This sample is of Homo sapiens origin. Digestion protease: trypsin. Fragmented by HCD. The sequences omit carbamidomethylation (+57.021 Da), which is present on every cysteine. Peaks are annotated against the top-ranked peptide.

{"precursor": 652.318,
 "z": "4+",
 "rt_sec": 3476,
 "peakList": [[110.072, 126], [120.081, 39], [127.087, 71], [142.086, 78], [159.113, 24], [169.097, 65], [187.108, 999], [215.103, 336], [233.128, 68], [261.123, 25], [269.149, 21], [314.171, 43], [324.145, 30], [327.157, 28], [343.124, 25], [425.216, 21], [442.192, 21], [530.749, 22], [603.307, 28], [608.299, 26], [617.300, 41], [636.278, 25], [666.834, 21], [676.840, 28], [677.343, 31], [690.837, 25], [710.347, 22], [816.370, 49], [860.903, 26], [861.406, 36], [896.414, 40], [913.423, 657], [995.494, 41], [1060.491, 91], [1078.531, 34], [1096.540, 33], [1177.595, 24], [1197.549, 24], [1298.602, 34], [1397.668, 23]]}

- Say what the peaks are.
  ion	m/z
H immonium	110.072
F immonium	120.081
a2	187.108
b2	215.103
PY-CO internal	233.128
PY internal	261.123
b3	314.171
HW internal	324.145
y5^2	327.157
y3	425.216
y8^2	530.749
y5-NH3	636.278
y6	816.370
y13^2	860.903
y13^2 M+1	861.406
y7	913.423
y8	1060.491
y9	1197.549
y10	1298.602
y11	1397.668

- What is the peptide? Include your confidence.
  DVVSGSEVLHWVTHFPYPMYSR [99%]